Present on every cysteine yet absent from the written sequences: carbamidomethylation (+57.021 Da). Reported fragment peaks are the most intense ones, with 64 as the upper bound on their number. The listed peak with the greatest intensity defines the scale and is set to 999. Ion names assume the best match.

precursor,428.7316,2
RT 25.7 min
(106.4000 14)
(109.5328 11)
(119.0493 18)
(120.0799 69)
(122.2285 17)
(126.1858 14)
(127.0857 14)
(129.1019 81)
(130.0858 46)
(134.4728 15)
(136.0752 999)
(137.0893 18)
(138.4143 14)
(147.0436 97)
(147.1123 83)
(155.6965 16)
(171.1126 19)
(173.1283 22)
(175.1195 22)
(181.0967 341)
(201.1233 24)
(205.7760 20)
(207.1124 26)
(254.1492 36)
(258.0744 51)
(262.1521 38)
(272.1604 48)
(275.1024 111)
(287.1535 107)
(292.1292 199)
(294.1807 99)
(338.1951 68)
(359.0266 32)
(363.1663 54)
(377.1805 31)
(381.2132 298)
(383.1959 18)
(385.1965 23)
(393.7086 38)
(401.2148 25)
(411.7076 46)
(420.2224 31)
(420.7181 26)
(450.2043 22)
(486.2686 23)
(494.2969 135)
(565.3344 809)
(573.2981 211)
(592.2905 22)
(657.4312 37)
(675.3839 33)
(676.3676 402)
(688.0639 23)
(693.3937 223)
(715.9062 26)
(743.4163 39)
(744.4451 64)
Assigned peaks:
147.1123	y1 +K
294.1807	y2 +F
381.2132	y3 +S
494.2969	y4 +I
565.3344	y5 +A
693.3937	y6 +Q
292.1292	b2 +YQ
363.1663	b3 +A
129.1019	y1-H2O
130.0858	y1-NH3
675.3839	y6-H2O
676.3676	y6-NH3
338.1951	y6-H2O++
275.1024	b2-NH3
420.2224	precursor-NH3++
173.1283	int(IS-CO)
201.1233	int(IS)
254.1492	int(AIS-H2O)
272.1604	int(AIS)
120.0799	F immonium
136.0752	Y immonium
Top candidate: YQAISFK (high)
PTMs: none | Molecular formula: C41H61N9O11 | Calculated mass: 855.4491 Da | Precursor error: -0.5 ppm | Cleavages seen: 6 of 6 | Protein match: Acyl-CoA dehydrogenase (mmgC1, A0A0D8FYY9) | Position in protein: 275-281 | Taxon: Ferrimicrobium acidiphilum | Observed mass: 855.449 Da | Residues the ladder does not order: none

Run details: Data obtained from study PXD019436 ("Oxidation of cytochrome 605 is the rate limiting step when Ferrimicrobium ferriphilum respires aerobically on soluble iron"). Sample: Ferrimicrobium acidiphilum DSM 19497. The study asks which respiratory proteins let the acidophilic actinobacterium Ferrimicrobium acidiphilum oxidise extracellular ferrous iron, combining in situ absorbance kinetics on intact cells with genomic and proteomic analysis. For the proteome, a single cell pellet was digested and fractionated offline into 12 fractions, each analysed by LC-MS/MS. Sample conditions: strain: DSM 19497; material: cells. The sample was digested using trypsin. The spectra come from Orbitrap Fusion, and fragmentation was by HCD.